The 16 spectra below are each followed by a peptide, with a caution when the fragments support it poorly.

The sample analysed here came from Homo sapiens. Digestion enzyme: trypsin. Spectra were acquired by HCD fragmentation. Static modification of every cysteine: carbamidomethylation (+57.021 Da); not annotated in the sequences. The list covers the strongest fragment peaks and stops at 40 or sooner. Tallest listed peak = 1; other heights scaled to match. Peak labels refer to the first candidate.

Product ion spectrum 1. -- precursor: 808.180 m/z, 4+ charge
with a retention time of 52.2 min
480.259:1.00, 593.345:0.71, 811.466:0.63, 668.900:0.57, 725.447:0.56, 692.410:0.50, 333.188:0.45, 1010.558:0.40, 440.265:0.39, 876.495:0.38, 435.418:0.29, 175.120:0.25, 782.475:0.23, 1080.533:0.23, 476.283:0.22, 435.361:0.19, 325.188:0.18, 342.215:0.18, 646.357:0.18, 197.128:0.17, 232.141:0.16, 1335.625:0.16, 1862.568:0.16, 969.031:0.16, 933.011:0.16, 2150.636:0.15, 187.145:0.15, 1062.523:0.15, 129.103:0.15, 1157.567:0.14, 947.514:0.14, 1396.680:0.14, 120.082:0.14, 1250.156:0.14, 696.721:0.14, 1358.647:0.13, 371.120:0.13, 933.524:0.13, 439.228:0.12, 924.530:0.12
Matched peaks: y4 = 480.26, y5 = 593.35, b15(2+) = 811.47, b12(2+) = 668.90, b13(2+) = 725.45, y6 = 692.41, y3 = 333.19, y1 = 175.12, y10 = 1080.53, y2 = 232.14, b17(2+) = 933.01, y10-H2O = 1062.52, imm(F) = 120.08
Call: KALQDLGLRIVEIGDENATLDGTDVLFTGR
Estimated probability: 0.90
Other possibilities: none found
Modified residues: none | Calculated mass: 3228.6990 Da | Intensity explained: 52% | Backbone bonds with an ion: 11 of 29 | Protein match: Putative hydrolase DDAH2 (DDAH2, O95865)

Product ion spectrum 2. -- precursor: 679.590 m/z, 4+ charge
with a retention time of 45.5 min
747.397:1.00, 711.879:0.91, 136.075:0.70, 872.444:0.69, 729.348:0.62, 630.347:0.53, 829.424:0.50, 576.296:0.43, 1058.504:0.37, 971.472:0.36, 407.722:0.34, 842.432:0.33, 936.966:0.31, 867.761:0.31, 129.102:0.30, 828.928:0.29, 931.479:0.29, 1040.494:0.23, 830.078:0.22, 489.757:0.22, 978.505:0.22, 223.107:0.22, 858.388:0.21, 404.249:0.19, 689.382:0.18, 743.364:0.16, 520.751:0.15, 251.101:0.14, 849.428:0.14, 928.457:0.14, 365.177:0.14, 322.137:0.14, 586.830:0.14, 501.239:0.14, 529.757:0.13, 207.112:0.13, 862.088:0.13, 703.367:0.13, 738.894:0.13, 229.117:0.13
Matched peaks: y13(2+) = 747.40, y12(2+) = 711.88, imm(Y) = 136.08, y15(2+) = 872.44, b6 = 729.35, y11(2+) = 630.35, y21(3+) = 829.42, y5 = 576.30, b9 = 1058.50, b8 = 971.47, b7 = 842.43, y16(2+) = 936.97, y22(3+) = 867.76, y1-H2O = 129.10, y14(2+) = 828.93, y8 = 931.48, b9-H2O = 1040.49, int(SY-CO) = 223.11, y3 = 404.25, y6 = 689.38, b9-H2O(2+) = 520.75, int(SY) = 251.10, y16-NH3(2+) = 928.46, b6(2+) = 365.18, int(SYA) = 322.14, y10(2+) = 586.83, int(TRNE) = 501.24, b9(2+) = 529.76, y12-NH3(2+) = 703.37, b2 = 229.12
Call: IDTRNELESYAYSLKNQIGDKEK via the M+1 peak
Estimated probability: 0.90
Other possibilities: none found
Modified residues: none | Calculated mass: 2713.3559 Da | Intensity explained: 84% | Backbone bonds with an ion: 14 of 22 | Protein match: Endoplasmic reticulum chaperone BiP (HSPA5, P11021)

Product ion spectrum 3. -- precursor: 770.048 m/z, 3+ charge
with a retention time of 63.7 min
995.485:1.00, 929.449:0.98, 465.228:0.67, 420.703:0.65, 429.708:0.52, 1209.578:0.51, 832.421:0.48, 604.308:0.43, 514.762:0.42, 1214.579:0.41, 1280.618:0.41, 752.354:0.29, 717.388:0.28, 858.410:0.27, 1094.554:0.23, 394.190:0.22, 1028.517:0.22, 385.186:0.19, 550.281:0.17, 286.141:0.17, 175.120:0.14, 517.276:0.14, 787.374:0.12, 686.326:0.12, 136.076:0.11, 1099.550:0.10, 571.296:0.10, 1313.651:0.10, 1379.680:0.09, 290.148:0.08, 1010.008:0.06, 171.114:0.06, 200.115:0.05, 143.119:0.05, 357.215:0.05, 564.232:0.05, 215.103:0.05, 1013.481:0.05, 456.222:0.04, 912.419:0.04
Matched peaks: y8 = 995.49, b10 = 929.45, b10(2+) = 465.23, b9-H2O(2+) = 420.70, b9(2+) = 429.71, y10 = 1209.58, y7 = 832.42, y5 = 604.31, b11(2+) = 514.76, b13 = 1214.58, y11 = 1280.62, y6 = 717.39, b9 = 858.41, y9 = 1094.55, b8(2+) = 394.19, b11 = 1028.52, b8-H2O(2+) = 385.19, b12(2+) = 550.28, int(VAD) = 286.14, y1 = 175.12, y4 = 517.28, b8 = 787.37, b7 = 686.33, imm(Y) = 136.08, b12 = 1099.55, b6 = 571.30, b14 = 1313.65, y12 = 1379.68, y2 = 290.15, int(AV) = 171.11, b1 = 200.12, int(AV-CO) = 143.12, int(VD) = 215.10, b10-H2O(2+) = 456.22, b10-NH3 = 912.42
Call: (+43.01)-RGTGGVDTAAVADVYDISNIDR
Estimated probability: 0.99
Other possibilities: none found
Modified residues: carbamylation on the N-terminus | Calculated mass: 2307.1091 Da | Intensity explained: 95% | Backbone bonds with an ion: 16 of 21 | Protein match: Creatine kinase S-type, mitochondrial (CKMT2, P17540)

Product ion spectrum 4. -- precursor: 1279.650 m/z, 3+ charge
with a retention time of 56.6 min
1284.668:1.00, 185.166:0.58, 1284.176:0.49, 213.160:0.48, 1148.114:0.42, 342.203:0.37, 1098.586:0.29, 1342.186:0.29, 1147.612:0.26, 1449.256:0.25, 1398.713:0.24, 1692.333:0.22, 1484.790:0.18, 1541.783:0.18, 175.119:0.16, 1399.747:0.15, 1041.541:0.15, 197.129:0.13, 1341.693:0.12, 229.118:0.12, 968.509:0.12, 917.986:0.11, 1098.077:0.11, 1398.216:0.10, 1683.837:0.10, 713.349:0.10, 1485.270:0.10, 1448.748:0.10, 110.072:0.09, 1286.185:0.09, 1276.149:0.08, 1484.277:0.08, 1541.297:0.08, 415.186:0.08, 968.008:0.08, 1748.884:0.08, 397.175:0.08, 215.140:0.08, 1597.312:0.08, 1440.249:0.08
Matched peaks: y22(2+) iso1 = 1284.67, a2 = 185.17, y22(2+) = 1284.18, b2 = 213.16, y19(2+) iso1 = 1148.11, b3 = 342.20, y9 = 1098.59, y23(2+) iso1 = 1342.19, y19(2+) = 1147.61, y25(2+) iso1 = 1449.26, b26(2+) = 1398.71, y26(2+) iso1 = 1484.79, y1 = 175.12, y8 = 1041.54, int(TL-H2O) = 197.13, y23(2+) = 1341.69, int(VE) = 229.12, y16(2+) iso1 = 968.51, y18(2+) = 1098.08, y24(2+) = 1398.22, y5 = 713.35, y25(2+) = 1448.75, imm(H) = 110.07, y26(2+) = 1484.28, y27(2+) = 1541.30, int(EIGD) = 415.19, y16(2+) = 968.01, int(TL) = 215.14, y28-NH3(2+) = 1597.31, y25-NH3(2+) = 1440.25
Call: IVEIGDENATLDGTDVLFTGREFFVGLSKWTNHR
Estimated probability: 0.90
Other possibilities: none found
Modified residues: none | Calculated mass: 3835.9170 Da | Intensity explained: 85% | Backbone bonds with an ion: 15 of 33 | Protein match: Putative hydrolase DDAH2 (DDAH2, O95865)

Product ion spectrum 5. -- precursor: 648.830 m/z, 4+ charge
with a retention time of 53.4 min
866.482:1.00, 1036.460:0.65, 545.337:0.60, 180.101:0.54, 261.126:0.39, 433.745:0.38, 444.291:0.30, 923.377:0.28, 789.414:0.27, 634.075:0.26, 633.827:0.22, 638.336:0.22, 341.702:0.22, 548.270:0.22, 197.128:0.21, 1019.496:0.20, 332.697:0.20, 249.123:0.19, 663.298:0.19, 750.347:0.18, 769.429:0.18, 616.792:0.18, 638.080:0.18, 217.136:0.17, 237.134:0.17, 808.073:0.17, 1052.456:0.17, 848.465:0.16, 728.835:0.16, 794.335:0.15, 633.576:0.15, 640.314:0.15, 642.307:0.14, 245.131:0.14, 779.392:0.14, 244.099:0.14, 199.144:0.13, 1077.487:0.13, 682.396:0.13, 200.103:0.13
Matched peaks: y8 = 866.48, y5 = 545.34, y8(2+) = 433.75, y4 = 444.29, y6(2+) = 341.70, y6-H2O(2+) = 332.70, b12(2+) = 750.35, y7 = 769.43, y8-H2O = 848.47, y14-NH3(2+) = 779.39, y6 = 682.40
Call: (+43.01)-KPVDEYKDCHLAQVPSHTVVAR
Estimated probability: 0.90
Other possibilities: none found
Modified residues: carbamylation on the N-terminus | Calculated mass: 2591.2915 Da | Intensity explained: 36% | Backbone bonds with an ion: 6 of 21 | Protein match: Serotransferrin (TF, P02787)

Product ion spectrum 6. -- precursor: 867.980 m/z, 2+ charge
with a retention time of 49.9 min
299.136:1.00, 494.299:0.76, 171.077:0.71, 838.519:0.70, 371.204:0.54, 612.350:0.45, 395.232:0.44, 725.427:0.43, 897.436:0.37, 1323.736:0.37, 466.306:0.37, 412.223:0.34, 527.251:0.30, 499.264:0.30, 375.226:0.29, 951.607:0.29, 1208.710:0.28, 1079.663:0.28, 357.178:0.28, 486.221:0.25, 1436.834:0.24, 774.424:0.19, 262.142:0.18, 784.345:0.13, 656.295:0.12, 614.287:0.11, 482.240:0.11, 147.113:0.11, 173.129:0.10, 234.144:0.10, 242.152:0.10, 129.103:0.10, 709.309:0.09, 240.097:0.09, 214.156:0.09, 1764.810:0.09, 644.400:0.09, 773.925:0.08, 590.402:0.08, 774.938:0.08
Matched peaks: b2 = 299.14, b1 = 171.08, y7 = 838.52, y3 = 371.20, y5 = 612.35, y6 = 725.43, b7 = 897.44, y11 = 1323.74, b3 = 412.22, b4 = 527.25, y4 = 499.26, y8 = 951.61, y10 = 1208.71, y9 = 1079.66, int(QLD) = 357.18, int(QLDE) = 486.22, y12 = 1436.83, y13-NH3(2+) = 774.42, b6 = 784.35, b5 = 656.30, y4-NH3 = 482.24, y1 = 147.11, y2 = 234.14, int(QL) = 242.15, y1-H2O = 129.10, int(QL-CO) = 214.16, y13-H2O(2+) = 773.93
Call: (+42.01)-QQLDEQILLLQHSK
Estimated probability: 0.99
Other possibilities: none found
Modified residues: acetylation on the N-terminus | Calculated mass: 1733.9312 Da | Intensity explained: 75% | Backbone bonds with an ion: 13 of 13 | Protein match: PALM2-AKAP2 fusion protein (PALM2AKAP2, Q9Y2D5)

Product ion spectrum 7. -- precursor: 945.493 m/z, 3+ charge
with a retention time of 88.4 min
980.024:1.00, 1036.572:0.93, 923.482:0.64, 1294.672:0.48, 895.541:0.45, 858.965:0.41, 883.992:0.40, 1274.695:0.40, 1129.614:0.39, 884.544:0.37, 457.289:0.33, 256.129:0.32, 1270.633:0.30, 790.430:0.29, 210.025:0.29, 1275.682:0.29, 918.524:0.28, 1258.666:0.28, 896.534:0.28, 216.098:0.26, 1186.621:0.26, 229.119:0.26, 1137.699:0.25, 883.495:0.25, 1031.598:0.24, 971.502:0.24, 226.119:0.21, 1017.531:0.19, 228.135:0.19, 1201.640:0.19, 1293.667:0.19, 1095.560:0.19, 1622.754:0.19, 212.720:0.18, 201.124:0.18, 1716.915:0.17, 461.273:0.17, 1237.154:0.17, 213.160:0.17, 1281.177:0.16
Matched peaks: y17(2+) = 980.02, y18(2+) = 1036.57, y16(2+) = 923.48, y15(2+) = 858.97, y11 = 1274.70, y19(2+) = 1129.61, b3-H2O = 256.13, y7 = 790.43, y8 = 918.52, int(TN) = 216.10, y20(2+) = 1186.62, y9 = 1031.60, int(NI) = 228.14, int(SL) = 201.12, y15 = 1716.92, y4 = 461.27, y21(2+) = 1237.15
Call: ATTSTNWILESQNINELKSEINSLK via the M+1 peak
Estimated probability: 0.90
Other possibilities: none found
Modified residues: none | Calculated mass: 2832.4505 Da | Intensity explained: 51% | Backbone bonds with an ion: 12 of 24 | Protein match: Peroxisomal membrane protein PEX14 (PEX14, O75381)

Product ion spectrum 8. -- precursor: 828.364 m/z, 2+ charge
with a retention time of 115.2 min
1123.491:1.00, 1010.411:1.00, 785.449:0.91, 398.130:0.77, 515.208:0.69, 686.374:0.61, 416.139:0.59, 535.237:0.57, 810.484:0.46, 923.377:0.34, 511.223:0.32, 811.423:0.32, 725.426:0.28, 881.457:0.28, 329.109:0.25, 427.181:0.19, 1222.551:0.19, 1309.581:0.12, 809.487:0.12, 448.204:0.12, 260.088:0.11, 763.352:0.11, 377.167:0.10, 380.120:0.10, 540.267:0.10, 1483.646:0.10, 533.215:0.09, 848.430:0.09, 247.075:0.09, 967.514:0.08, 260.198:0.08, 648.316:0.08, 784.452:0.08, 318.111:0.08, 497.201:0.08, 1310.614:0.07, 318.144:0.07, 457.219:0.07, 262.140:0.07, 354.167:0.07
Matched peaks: y10 = 1123.49, y9 = 1010.41, b5-H2O = 515.21, b4-H2O = 416.14, y5 = 535.24, y8 = 923.38, b3-H2O = 329.11, y11 = 1222.55, y12 = 1309.58, y4 = 448.20, b2 = 260.09, y7 = 763.35, y3 = 377.17, y14 = 1483.65, b5 = 533.22, y6 = 648.32, y9-NH3(2+) = 497.20, y2 = 262.14
Call: (+43.01)-ESSSVLSCDISADDK
Estimated probability: 0.99
Other possibilities: none found
Modified residues: carbamylation on the N-terminus | Calculated mass: 1654.6992 Da | Intensity explained: 52% | Backbone bonds with an ion: 13 of 14 | Protein match: Transducin-like enhancer protein 3 (TLE3, Q04726)

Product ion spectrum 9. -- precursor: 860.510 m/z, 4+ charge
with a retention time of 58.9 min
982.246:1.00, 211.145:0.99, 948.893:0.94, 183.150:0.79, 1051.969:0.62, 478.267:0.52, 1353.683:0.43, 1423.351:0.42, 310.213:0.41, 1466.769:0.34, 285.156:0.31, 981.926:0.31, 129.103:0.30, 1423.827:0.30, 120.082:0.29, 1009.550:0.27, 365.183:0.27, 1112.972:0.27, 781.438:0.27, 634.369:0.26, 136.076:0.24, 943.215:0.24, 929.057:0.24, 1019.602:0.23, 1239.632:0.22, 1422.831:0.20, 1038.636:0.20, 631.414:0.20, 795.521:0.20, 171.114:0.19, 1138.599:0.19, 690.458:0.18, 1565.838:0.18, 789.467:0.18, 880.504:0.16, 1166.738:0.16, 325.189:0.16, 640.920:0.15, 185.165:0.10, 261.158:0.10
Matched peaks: int(PI) = 211.15, y24(3+) = 948.89, int(PI-CO) = 183.15, y27(3+) = 1051.97, y4 = 478.27, y11 = 1353.68, int(PIV) = 310.21, y12 = 1466.77, b3 = 285.16, y1-H2O = 129.10, imm(F) = 120.08, y8 = 1009.55, b4-NH3 = 365.18, y6 = 781.44, y5 = 634.37, imm(Y) = 136.08, y26(3+) = 1019.60, y10 = 1239.63, y24(2+) = 1422.83, b2 = 171.11, y9 = 1138.60, y13 = 1565.84, y7 = 880.50, int(NPI) = 325.19, int(LF) = 261.16
Call: LGNPIVPLNIRLFLAKLVINTEEVFRPYAK via the M+1 peak
Estimated probability: 0.90
Other possibilities: none found
Modified residues: none | Calculated mass: 3436.9963 Da | Intensity explained: 68% | Backbone bonds with an ion: 14 of 29 | Protein match: DNA-dependent protein kinase catalytic subunit (PRKDC, P78527)

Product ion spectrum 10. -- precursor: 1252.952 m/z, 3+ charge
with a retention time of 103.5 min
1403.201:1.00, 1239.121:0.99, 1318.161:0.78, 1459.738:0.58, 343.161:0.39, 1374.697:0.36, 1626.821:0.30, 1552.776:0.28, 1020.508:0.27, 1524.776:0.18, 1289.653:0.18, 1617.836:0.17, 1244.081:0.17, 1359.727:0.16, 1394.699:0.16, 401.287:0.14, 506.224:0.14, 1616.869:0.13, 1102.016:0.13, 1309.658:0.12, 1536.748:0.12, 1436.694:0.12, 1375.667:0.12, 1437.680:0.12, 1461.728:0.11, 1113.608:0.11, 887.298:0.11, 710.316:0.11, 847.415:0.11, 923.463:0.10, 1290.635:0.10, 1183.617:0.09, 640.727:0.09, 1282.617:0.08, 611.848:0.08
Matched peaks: y26(2+) = 1403.20, y22(2+) = 1239.12, y24(2+) = 1318.16, y27(2+) = 1459.74, b3 = 343.16, y25(2+) = 1374.70, y29(2+) = 1552.78, y18(2+) = 1020.51, y23(2+) = 1289.65, y12 = 1359.73, y26-NH3(2+) = 1394.70, b4 = 506.22, y24-NH3(2+) = 1309.66, b6 = 710.32, y10-H2O = 1183.62
Call: DVQYFGEIGLGTPPQN(+0.98)FTVAFDTGSSNLWVPSRR
Estimated probability: 0.45
Other possibilities: DVQYFGEIGLGTPPQNFTVAFDTGSSN(+0.98)LWVPSRR [0.20]; DVQYFGEIGLGTPPQ(+0.98)NFTVAFDTGSSNLWVPSRR [0.20]
Too few site-determining ions to place the modification firmly.
Protein match: Napsin-A (NAPSA, O96009)

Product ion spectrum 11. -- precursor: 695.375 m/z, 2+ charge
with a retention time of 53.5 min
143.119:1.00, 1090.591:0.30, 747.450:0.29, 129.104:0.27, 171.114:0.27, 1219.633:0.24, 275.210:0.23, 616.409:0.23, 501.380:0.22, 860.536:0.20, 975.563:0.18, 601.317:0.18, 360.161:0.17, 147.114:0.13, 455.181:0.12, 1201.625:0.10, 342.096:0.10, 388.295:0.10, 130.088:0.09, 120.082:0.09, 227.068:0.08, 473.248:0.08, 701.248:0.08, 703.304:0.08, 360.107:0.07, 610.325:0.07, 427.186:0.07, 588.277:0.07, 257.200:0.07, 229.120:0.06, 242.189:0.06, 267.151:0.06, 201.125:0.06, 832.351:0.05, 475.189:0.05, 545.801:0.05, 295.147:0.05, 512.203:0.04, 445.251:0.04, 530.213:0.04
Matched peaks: a2 = 143.12, y9 = 1090.59, y6 = 747.45, y1-H2O = 129.10, b2 = 171.11, y10 = 1219.63, y2 = 275.21, y5 = 616.41, y4 = 501.38, y7 = 860.54, y8 = 975.56, y10-H2O(2+) = 601.32, int(DLM) = 360.16, y1 = 147.11, y10-H2O = 1201.63, int(EDD-H2O) = 342.10, y3 = 388.30, y1-NH3 = 130.09, int(LMDL) = 473.25, int(EDD) = 360.11, y10(2+) = 610.33, y2-H2O = 257.20, int(DL) = 229.12, int(IK) = 242.19, int(DL-CO) = 201.13, int(DDLM) = 475.19, y9(2+) = 545.80, b5-H2O = 512.20, b5 = 530.21
Call: GIEDDLMDLIKK
Estimated probability: 0.99
Other possibilities: none found
Modified residues: none | Calculated mass: 1388.7221 Da | Intensity explained: 86% | Backbone bonds with an ion: 10 of 11 | Protein match: Serine/threonine-protein phosphatase CPPED1 (CPPED1, Q9BRF8)

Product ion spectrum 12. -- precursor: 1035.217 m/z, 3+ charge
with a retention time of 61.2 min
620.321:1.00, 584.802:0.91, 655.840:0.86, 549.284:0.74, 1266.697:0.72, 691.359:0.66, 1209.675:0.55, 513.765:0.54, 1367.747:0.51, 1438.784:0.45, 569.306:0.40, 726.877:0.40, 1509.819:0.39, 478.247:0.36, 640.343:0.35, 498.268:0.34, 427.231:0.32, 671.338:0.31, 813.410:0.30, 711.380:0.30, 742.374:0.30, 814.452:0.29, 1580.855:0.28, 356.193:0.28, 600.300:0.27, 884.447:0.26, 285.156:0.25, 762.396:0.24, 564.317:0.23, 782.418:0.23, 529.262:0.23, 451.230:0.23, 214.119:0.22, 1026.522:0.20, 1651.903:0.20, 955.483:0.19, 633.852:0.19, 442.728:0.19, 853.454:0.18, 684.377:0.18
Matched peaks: b15(2+) = 620.32, b14(2+) = 584.80, b16(2+) = 655.84, b13(2+) = 549.28, y11 = 1266.70, b17(2+) = 691.36, y10 = 1209.68, b12(2+) = 513.77, y12 = 1367.75, y13 = 1438.78, b18(2+) = 726.88, y14 = 1509.82, b11(2+) = 478.25, b7 = 671.34, b9 = 813.41, y13-NH3(2+) = 711.38, b8 = 742.37, y6 = 814.45, y15 = 1580.86, b6 = 600.30, b10 = 884.45, int(AAAA) = 285.16, b19(2+) = 762.40, y4 = 564.32, y15-NH3(2+) = 782.42, b5 = 529.26, y3 = 451.23, int(AAA) = 214.12, b12 = 1026.52, y16 = 1651.90, b11 = 955.48, y11(2+) = 633.85, b10(2+) = 442.73, y17-NH3(2+) = 853.45, y12(2+) = 684.38
Call: KEEAAAAAAAAAAAAAAAAAAATGPQGLHLLFER
Estimated probability: 0.99
Other possibilities: none found
Modified residues: none | Calculated mass: 3102.6210 Da | Intensity explained: 89% | Backbone bonds with an ion: 23 of 33 | Protein match: Probable fibrosin-1 (FBRS, Q9HAH7)

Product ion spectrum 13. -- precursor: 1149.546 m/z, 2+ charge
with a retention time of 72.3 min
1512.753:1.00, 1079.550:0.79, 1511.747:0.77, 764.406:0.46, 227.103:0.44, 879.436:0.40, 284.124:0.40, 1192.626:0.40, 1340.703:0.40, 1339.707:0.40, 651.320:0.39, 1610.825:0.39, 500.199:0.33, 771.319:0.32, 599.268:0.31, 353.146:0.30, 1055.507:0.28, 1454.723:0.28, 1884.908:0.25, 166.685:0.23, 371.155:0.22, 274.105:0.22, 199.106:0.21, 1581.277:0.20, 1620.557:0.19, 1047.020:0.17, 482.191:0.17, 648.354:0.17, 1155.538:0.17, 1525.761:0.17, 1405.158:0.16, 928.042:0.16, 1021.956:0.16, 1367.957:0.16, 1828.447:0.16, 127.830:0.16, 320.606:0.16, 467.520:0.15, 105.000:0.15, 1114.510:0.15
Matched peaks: y14 iso1 = 1512.75, y10 = 1079.55, y14 = 1511.75, y7 = 764.41, y8 = 879.44, int(PEG) = 284.12, y11 = 1192.63, y12 iso1 = 1340.70, y12 = 1339.71, y6 = 651.32, y15 = 1610.83, int(PEGSE) = 500.20, int(PEGSEV) = 599.27, y20(2+) = 1055.51, y13 = 1454.72, int(PEGS) = 371.16, int(EGS) = 274.11
Call: STPEGSEVGDFLSLDLGGTNFR
Estimated probability: 0.90
Other possibilities: none found
Modified residues: none | Calculated mass: 2297.0812 Da | Intensity explained: 62% | Backbone bonds with an ion: 10 of 21 | Protein match: Hexokinase-4 (GCK, P35557)

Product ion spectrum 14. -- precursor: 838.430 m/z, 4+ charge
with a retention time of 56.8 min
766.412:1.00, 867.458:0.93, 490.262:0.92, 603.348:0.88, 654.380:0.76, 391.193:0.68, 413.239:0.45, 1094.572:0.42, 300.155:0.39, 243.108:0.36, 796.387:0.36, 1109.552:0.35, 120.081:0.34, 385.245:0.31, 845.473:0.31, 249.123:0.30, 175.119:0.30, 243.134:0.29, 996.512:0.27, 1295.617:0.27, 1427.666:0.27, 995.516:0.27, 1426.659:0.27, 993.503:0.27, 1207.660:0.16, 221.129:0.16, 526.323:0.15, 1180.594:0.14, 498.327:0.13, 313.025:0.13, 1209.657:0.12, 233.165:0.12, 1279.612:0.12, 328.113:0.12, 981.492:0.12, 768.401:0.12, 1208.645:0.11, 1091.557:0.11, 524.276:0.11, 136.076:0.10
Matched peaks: y6 = 766.41, y7 = 867.46, y4 = 490.26, y5 = 603.35, b6 = 654.38, y3 = 391.19, b4 = 413.24, b10 = 1094.57, b3 = 300.16, int(NQ) = 243.11, y9 = 1109.55, imm(F) = 120.08, a4 = 385.25, int(TF) = 249.12, y1 = 175.12, b2 = 243.13, y8 iso1 = 996.51, y11 = 1295.62, y12 iso1 = 1427.67, y8 = 995.52, y12 = 1426.66, b11 = 1207.66, int(TF-CO) = 221.13, b5 = 526.32, y10 = 1180.59, a5 = 498.33, int(PDD) = 328.11, b9 = 981.49, y9-H2O = 1091.56, imm(Y) = 136.08
Call: LEGLIQPDDLINQLTFIMDANQTYLVSER via the M+1 peak
Estimated probability: 0.85
Other possibilities: other [0.15]
Modified residues: none | Calculated mass: 3348.6912 Da | Intensity explained: 86% | Backbone bonds with an ion: 19 of 28 | Protein match: FAS-associated factor 2 (FAF2, Q96CS3)

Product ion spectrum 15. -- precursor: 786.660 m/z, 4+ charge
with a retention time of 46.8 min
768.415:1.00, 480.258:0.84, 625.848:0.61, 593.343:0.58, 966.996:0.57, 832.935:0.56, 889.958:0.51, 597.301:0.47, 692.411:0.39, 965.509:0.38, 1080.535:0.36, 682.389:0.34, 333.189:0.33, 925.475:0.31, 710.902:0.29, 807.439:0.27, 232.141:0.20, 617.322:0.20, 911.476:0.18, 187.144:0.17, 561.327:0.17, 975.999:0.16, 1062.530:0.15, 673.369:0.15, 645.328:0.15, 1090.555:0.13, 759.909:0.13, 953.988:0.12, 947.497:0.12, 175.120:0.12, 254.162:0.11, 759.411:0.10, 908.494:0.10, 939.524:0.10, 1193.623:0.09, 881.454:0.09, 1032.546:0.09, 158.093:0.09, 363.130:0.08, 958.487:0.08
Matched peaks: b14(2+) = 768.42, y4 = 480.26, b11(2+) = 625.85, y5 = 593.34, b18-H2O(2+) = 967.00, b15(2+) = 832.94, b16(2+) = 889.96, y11(2+) = 597.30, y6 = 692.41, y9 = 965.51, y10 = 1080.54, b12(2+) = 682.39, y3 = 333.19, b17(2+) = 925.48, b13(2+) = 710.90, y7 = 807.44, y2 = 232.14, b10(2+) = 561.33, b18(2+) = 976.00, y10-H2O = 1062.53, b14-NH3(2+) = 759.91, y9-H2O = 947.50, y1 = 175.12, b14-H2O(2+) = 759.41, y8 = 908.49, y11 = 1193.62, b16-NH3(2+) = 881.45, b19(2+) = 1032.55, y1-NH3 = 158.09
Call: (+42.01)-ALQDLGLRIVEIGDENATLDGTDVLFTGR
Estimated probability: 0.99
Other possibilities: none found
Modified residues: acetylation on the N-terminus | Calculated mass: 3142.6146 Da | Intensity explained: 87% | Backbone bonds with an ion: 19 of 28 | Protein match: Putative hydrolase DDAH2 (DDAH2, O95865)

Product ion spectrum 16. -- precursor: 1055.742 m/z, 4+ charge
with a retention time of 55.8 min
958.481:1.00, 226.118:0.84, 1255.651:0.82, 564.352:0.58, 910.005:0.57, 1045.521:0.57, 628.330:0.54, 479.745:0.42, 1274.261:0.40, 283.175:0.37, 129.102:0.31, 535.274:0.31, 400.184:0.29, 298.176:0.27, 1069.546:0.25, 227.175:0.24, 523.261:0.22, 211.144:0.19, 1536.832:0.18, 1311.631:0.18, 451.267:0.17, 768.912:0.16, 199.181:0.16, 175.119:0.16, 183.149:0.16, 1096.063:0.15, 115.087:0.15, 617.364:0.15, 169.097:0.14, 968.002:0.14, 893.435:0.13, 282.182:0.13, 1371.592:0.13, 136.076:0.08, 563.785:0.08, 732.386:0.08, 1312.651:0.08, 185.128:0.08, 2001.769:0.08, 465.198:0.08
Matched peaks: y8 = 958.48, int(PQ) = 226.12, y11 = 1255.65, int(PGKPAL) = 564.35, y17(2+) = 910.01, y9 = 1045.52, y11(2+) = 628.33, y8(2+) = 479.75, int(PGK) = 283.18, b4 = 400.18, int(PLS) = 298.18, y9(2+) = 523.26, int(LP) = 211.14, y14 = 1536.83, int(PGKPA) = 451.27, y14(2+) = 768.91, y1 = 175.12, int(LP-CO) = 183.15, y20(2+) = 1096.06, y5 = 617.36, int(PA) = 169.10, b9 = 893.44, int(PAL) = 282.18, y6 = 732.39, int(AL) = 185.13
Call: SSPQPPEGLTEMEEEEEEEQDPGKPALPLSPEDLESLR via the M+1 peak
Estimated probability: 0.90
Other possibilities: none found
Modified residues: none | Calculated mass: 4217.9322 Da | Intensity explained: 76% | Backbone bonds with an ion: 11 of 37 | Protein match: Interleukin-17 receptor A (IL17RA, Q96F46)